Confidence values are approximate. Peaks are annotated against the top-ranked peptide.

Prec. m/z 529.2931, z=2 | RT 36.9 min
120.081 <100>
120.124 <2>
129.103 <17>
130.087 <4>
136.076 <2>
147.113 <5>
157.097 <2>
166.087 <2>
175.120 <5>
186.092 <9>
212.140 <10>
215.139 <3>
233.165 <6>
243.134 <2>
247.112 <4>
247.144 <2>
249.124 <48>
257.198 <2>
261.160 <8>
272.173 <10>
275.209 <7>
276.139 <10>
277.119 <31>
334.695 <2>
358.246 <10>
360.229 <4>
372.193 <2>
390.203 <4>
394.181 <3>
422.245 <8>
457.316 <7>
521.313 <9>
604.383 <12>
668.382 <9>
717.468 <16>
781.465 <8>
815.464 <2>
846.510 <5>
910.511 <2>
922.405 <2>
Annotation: 147.113 (y1+ +K), 275.209 (y2+ +K), 422.245 (y3+ +M[Oxidation]), 521.313 (y4+ +V), 261.160 (y4++), 668.382 (y5+ +F), 334.695 (y5++), 781.465 (y6+ +L), 910.511 (y7+ +E), 277.119 (b2+ +FE), 390.203 (b3+ +L), 129.103 (y1-H2O+), 130.087 (y1-NH3+), 257.198 (y2-H2O+), 358.246 (y3-CH4SO+), 457.316 (y4-CH4SO+), 604.383 (y5-CH4SO+), 717.468 (y6-CH4SO+), 846.510 (y7-CH4SO+), 372.193 (b3-H2O+), 249.124 (a2+), 215.139 (internal-EL-CO), 243.134 (internal-EL), 247.112 (internal-VM[Oxidation]), 247.144 (internal-FV), 276.139 (internal-M[Oxidation]K), 360.229 (internal-LFV), 394.181 (internal-FVM[Oxidation]), 120.081 (Imm-F)
Call: FELFVM[Oxidation]KK 0.99
Modified residues: oxidation on M6 | Precursor error: +3.6 ppm | Bond coverage: 7 of 7 | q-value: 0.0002 | From protein: Lysine--tRNA ligase (KARS1, Q15046) | Species: Homo sapiens | Neutral mass: 1056.572 Da

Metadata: The sample is from Homo sapiens. Sample conditions: strain: HEK293T; material: cells; genotype: Flag-YAP with HA-TAK1 overexpression; extract: anti-Flag immunoprecipitate (YAP). The peptides come from proteins digested with trypsin. Acquisition: HCD on LTQ Orbitrap Elite.